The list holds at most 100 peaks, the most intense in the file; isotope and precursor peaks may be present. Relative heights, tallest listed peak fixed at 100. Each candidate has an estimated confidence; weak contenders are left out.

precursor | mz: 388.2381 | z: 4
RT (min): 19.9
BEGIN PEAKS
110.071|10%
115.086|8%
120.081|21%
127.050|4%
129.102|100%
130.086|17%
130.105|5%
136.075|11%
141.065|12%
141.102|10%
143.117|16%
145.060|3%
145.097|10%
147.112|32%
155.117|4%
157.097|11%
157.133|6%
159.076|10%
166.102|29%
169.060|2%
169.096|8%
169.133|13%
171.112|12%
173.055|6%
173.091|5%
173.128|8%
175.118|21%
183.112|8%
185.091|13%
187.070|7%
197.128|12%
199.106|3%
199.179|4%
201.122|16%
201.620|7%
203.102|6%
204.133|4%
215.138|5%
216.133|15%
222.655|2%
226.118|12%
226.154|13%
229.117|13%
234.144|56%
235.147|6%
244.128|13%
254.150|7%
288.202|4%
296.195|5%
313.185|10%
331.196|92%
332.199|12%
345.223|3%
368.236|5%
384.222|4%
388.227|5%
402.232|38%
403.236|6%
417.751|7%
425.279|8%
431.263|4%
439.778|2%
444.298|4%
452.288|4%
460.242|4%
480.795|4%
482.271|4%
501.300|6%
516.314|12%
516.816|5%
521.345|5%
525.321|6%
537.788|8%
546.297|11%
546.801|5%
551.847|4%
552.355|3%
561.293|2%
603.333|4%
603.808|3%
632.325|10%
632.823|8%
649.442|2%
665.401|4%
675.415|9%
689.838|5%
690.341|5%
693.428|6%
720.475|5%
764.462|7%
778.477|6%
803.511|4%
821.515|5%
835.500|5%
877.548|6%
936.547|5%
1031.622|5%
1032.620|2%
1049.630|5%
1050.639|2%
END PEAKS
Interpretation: LDKPKPVVATVAPSK
Match probability: 99%
Other contenders: none found
Modifications: none
Molecular formula: C71H124N18O20
Error: -0.4 ppm
Intensity explained: 52%
Bond coverage: 8 of 14
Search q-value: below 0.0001
Taxon: Phaeodactylum tricornutum
Marked peaks: 129.10 y1-H2O; 130.09 y1-NH3; 130.11 y1-H2O isotope; 147.11 y1; 157.10 y3-H2O^2+; 166.10 y3^2+; 201.12 a2; 201.62 y4^2+; 216.13 y2-H2O; 229.12 b2; 234.14 y2; 235.15 y2 isotope; 296.20 int PVV; 313.19 y3-H2O; 331.20 y3; 332.20 y3 isotope; 384.22 y4-H2O; 402.23 y4; 403.24 y4 isotope; 501.30 y5; 516.31 b10-H2O^2+; 516.82 b10-H2O^2+ isotope; 521.35 int PKPVV; 525.32 b10^2+; 778.48 b7; 877.55 b8; 1031.62 b10-H2O; 1032.62 b10-H2O isotope; 1049.63 b10; 1050.64 b10 isotope

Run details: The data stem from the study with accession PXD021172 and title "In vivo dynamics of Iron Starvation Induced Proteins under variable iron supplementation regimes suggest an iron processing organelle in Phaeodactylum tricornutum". Source species: Phaeodactylum tricornutum. Sample details: material: cells. The proteins underwent trypsin digestion. Instrument used: Q Exactive Plus.